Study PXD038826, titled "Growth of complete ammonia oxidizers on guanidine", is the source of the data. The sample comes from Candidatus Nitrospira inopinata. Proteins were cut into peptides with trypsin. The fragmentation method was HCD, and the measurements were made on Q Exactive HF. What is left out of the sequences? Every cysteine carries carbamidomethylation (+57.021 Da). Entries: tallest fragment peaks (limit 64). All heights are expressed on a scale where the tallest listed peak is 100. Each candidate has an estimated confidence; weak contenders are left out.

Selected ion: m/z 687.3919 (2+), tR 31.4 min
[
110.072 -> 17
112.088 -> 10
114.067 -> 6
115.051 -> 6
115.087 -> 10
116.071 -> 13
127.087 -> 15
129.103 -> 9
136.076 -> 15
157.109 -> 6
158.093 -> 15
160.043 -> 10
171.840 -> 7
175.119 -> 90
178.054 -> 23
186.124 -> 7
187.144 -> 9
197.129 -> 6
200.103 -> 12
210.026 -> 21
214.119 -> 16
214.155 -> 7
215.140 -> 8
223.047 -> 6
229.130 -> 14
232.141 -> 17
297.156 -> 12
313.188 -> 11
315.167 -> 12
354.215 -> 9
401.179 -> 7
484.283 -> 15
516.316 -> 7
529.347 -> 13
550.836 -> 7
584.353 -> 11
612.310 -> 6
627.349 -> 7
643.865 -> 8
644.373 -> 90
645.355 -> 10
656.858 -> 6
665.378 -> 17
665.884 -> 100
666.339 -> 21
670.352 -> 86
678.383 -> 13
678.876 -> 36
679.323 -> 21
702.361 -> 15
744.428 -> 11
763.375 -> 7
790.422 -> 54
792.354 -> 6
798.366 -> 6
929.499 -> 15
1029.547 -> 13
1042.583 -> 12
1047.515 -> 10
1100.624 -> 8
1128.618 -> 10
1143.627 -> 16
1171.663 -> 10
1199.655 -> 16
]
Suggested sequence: [Carbamyl]-AVTLRPNYAVAR
Est. probability: 0.85
Other candidates: none of these [0.15]
PTMs: carbamylation on the N-terminus; Chemical formula: C60H100N20O17; Calculated monoisotopic mass: 1372.7575 Da; Precursor mass error: +8.5 ppm; Matched intensity: 38%; Bonds covered: 7 of 11; Species: Candidatus Nitrospira; Observed mass: 1372.769 Da
Fragment assignments:
112.088	immonium R-NH3
115.051	b(1)
136.076	immonium Y
157.109	y(1)-H2O
158.093	y(1)-NH3
175.119	y(1)
186.124	a(2)
214.119	b(2)
229.130	y(2)-NH3
297.156	b(3)-H2O
315.167	b(3)
584.353	b(5)
678.383	prec-H2O²⁺
678.876	prec-NH3²⁺
790.422	y(7)
929.499	y(8)-NH3
1029.547	b(9)
1042.583	y(9)-NH3
1100.624	a(10)
1128.618	b(10)
1143.627	y(10)-NH3
1171.663	a(11)
1199.655	b(11)